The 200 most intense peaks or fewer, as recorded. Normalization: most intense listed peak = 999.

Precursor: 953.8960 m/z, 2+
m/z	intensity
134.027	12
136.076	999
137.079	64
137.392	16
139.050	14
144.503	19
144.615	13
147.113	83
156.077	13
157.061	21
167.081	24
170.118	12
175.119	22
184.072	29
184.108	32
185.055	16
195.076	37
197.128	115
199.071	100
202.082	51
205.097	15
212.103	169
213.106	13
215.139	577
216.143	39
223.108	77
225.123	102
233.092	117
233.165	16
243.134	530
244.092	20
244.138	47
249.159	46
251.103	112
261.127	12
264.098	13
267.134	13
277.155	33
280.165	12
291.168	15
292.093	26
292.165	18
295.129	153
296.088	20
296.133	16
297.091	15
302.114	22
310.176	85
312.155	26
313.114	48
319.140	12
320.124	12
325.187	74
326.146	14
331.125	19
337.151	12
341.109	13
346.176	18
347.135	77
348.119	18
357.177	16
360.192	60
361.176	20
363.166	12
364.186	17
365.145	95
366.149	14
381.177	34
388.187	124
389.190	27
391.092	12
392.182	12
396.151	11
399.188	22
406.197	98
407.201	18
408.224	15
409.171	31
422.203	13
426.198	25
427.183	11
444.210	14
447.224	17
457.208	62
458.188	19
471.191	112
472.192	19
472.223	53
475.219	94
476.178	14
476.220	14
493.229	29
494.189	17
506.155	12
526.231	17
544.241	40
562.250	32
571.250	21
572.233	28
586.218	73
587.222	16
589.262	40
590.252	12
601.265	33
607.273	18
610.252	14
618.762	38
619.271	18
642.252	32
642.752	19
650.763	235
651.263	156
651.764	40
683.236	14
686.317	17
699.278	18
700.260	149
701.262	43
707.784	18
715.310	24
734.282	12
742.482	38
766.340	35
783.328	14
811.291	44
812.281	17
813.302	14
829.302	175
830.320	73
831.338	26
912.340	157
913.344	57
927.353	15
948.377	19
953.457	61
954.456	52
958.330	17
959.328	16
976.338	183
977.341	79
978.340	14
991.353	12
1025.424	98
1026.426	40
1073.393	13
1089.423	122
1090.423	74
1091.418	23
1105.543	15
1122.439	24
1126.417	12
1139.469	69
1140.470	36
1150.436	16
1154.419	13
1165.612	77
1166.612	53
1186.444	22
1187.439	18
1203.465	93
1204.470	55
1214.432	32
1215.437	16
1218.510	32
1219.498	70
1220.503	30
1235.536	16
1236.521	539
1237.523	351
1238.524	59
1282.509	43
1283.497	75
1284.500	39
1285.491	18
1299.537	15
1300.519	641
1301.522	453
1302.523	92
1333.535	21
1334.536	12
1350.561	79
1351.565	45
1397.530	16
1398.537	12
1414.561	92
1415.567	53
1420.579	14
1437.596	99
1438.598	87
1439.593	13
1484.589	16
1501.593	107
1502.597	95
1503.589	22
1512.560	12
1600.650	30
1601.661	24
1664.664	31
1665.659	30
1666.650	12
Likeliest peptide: ELYSNPNLM[Oxidation]EN[Deamidated]DC[Carbamidomethyl]YK
Posterior probability: 30%
Assigned peaks: 136.076 -> immonium Y; 137.079 -> immonium Y isotope; 147.113 -> y1; 184.072 -> internal SN-18; 184.108 -> internal NP-28; 202.082 -> internal SN; 212.103 -> internal NP; 213.106 -> internal NP isotope; 215.139 -> a2; 216.143 -> a2 isotope; 223.108 -> internal YS-28; 225.123 -> b2-18; 233.092 -> internal YS-18; 243.134 -> b2; 244.138 -> b2 isotope; 249.159 -> internal LY-28; 251.103 -> internal YS; 261.127 -> internal LM[Oxidation]; 277.155 -> internal LY; 292.165 -> y2-18; 310.176 -> y2; 325.187 -> internal PNL; 326.146 -> internal NPN; 346.176 -> internal LYS-18; 347.135 -> internal YSN-18; 364.186 -> internal LYS; 365.145 -> internal YSN; 366.149 -> internal YSN isotope; 388.187 -> b3-18; 389.190 -> b3-18 isotope; 391.092 -> internal N[Deamidated]DC[Carbamidomethyl]; 406.197 -> b3; 407.201 -> b3 isotope; 472.223 -> internal PNLM[Oxidation]; 475.219 -> b4-18; 476.220 -> b4-18 isotope; 493.229 -> b4; 589.262 -> b5-18; 601.265 -> internal PNLM[Oxidation]E; 607.273 -> b5; 618.762 -> y10-64^2; 642.252 -> y10-17^2; 642.752 -> y10-17^2 isotope; 650.763 -> y10^2; 651.263 -> y10^2 isotope; 651.764 -> y10^2 2nd isotope; 683.236 -> y5-17; 686.317 -> b6-18; 700.260 -> y5; 701.262 -> y5 isotope; 707.784 -> y11^2; 811.291 -> y6-18; 812.281 -> y6-17; 829.302 -> y6; 912.340 -> y7-64; 913.344 -> y7-64 isotope; 958.330 -> y7-18; 959.328 -> y7-18 isotope; 976.338 -> y7; 977.341 -> y7 isotope; 978.340 -> y7 2nd isotope; 1025.424 -> y8-64; 1026.426 -> y8-64 isotope; 1089.423 -> y8; 1090.423 -> y8 isotope; 1091.418 -> y8 2nd isotope; 1139.469 -> y9-64; 1140.470 -> y9-64 isotope; 1186.444 -> y9-17; 1187.439 -> y9-17 isotope; 1203.465 -> y9; 1204.470 -> y9 isotope; 1236.521 -> y10-64; 1237.523 -> y10-64 isotope; 1238.524 -> y10-64 2nd isotope; 1282.509 -> y10-18; 1283.497 -> y10-17; 1284.500 -> y10-17 isotope; 1300.519 -> y10; 1301.522 -> y10 isotope; 1302.523 -> y10 2nd isotope; 1350.561 -> y11-64; 1351.565 -> y11-64 isotope; 1397.530 -> y11-17; 1398.537 -> y11-17 isotope; 1414.561 -> y11; 1415.567 -> y11 isotope; 1437.596 -> b12; 1438.598 -> b12 isotope; 1439.593 -> b12 2nd isotope; 1501.593 -> y12; 1502.597 -> y12 isotope; 1503.589 -> y12 2nd isotope; 1600.650 -> y13-64; 1601.661 -> y13-64 isotope; 1664.664 -> y13; 1665.659 -> y13 isotope; 1666.650 -> y13 2nd isotope

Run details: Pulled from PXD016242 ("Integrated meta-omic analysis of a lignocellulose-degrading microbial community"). Conditions of this sample: organism: SEM1b microbial consortium (Ruminiclostridium thermocellum, Coprothermobacter proteolyticus, Methanothermobacter thermautotrophicus and others); material: cells from culture; medium: spruce cellulose medium; time: 23 h. Enzyme: trypsin. Run on Q Exactive, fragmented with HCD.